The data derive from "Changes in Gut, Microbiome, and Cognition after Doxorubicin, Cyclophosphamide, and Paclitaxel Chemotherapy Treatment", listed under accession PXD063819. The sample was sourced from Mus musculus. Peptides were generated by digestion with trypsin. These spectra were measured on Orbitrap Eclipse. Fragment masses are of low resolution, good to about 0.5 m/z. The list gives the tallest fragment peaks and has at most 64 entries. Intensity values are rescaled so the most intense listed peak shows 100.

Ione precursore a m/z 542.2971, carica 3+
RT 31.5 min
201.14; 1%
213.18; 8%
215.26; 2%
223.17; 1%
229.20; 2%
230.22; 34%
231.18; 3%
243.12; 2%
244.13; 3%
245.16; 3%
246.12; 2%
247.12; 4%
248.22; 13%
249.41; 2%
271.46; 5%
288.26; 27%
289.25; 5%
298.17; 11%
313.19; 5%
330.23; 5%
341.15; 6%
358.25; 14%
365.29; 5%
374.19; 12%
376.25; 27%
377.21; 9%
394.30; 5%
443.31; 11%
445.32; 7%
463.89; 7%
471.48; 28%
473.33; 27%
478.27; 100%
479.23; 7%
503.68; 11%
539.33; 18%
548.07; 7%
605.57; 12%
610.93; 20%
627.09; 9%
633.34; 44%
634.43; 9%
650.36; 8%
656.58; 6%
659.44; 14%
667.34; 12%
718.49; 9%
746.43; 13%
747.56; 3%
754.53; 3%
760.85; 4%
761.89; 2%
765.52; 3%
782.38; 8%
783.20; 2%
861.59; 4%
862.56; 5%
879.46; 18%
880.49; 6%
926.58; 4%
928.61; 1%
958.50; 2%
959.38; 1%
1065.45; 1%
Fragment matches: 376.25 y1 +K(+229.16), 539.33 y2 +Y, 667.34 y3 +Q, 782.38 y4 +D, 879.46 y5 +P, 374.19 b2 +(+229.16)-SG, 473.33 b3 +V, 633.34 b4 +C(+57.02), 746.43 b5 +I, 958.50 b7 +PD, 358.25 y1-H2O, 650.36 y3-NH3, 445.32 a3, 377.21 y1 iso1, 634.43 b4 iso1, 747.56 b5 iso1, 783.20 y4 iso1, 880.49 y5 iso1
Possible sequences: {"(+229.16)-SGVC(+57.02)IPDQYK(+229.16)": "99%"}
Mods: a TMT 6/10/11-plex tag on the N-terminus, carbamidomethylation on C4 and a TMT 6/10/11-plex tag on K10 | Chemical formula: C66[13C]8H119N15[15N]2O21S | Mass error: -0.1 ppm | Bond coverage: 8 of 9 | Protein match: Complement factor I (Cfi, Q61129) | Position in protein: 273-282 | Organism: Mus musculus | Measured neutral mass: 1623.869 Da | Residues the ladder does not order: S1-G2